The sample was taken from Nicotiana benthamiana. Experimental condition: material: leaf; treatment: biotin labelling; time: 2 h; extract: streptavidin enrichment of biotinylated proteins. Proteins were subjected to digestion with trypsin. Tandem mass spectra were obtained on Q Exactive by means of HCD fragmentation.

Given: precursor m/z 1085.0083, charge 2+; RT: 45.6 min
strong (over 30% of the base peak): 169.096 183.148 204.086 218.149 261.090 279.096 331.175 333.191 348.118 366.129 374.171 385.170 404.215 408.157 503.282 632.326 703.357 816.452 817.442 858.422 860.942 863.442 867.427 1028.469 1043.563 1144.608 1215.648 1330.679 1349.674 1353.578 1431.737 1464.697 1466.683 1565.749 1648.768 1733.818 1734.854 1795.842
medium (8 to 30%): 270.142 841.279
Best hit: LPM(+31.99)FGC(+57.02)TDATQVLAEVGEAK 90%
Modifications: dioxidation on M3 and carbamidomethylation on C6 | Calculated mass: 2168.0130 Da | Precursor mass error: -5.0 ppm | Cleavages seen: 14 of 19
Annotation:
183.15	a2
218.15	y2
261.09	PM(+31.99) internal
374.17	b3
404.22	y4
408.16	PM(+31.99)F internal
503.28	y5
632.33	y6
703.36	y7
816.45	y8
1028.47	y19^2+
1043.56	y10
1144.61	y11
1215.65	y12
1330.68	y13
1353.58	b12
1431.74	y14
1466.68	b13
1648.77	y16
1795.84	y17